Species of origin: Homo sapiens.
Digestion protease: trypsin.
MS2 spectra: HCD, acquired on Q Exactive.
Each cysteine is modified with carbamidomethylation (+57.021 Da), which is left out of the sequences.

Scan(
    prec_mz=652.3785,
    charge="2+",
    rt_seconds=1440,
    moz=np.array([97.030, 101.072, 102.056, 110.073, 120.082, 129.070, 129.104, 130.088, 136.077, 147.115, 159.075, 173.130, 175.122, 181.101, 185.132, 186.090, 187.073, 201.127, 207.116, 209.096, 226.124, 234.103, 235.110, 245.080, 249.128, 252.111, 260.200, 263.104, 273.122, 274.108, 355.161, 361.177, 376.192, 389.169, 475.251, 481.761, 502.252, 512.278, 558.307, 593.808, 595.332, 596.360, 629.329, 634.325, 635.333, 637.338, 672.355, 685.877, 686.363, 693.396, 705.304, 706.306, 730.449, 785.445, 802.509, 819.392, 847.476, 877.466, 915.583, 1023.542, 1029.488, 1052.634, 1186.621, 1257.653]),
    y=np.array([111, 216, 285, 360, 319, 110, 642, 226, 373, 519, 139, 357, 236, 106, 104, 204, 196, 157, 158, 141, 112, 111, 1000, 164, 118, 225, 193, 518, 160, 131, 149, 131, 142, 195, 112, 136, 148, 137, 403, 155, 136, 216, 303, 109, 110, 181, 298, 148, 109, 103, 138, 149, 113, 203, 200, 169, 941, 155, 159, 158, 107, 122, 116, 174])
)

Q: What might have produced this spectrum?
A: GGHHIVALCVLK [99%]

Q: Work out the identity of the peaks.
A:
110.073: Imm-H
129.104: y1-H2O
130.088: y1-NH3
147.115: y1
234.103: b3-H2O
252.111: b3
260.200: y2
361.177: a4
389.169: b4
502.252: b5
672.355: b7
785.445: b8
915.583: y8
1052.634: y9

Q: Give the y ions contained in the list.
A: y1, y2, y8 and y9.

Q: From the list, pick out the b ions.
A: b3, b4, b5, b7 and b8.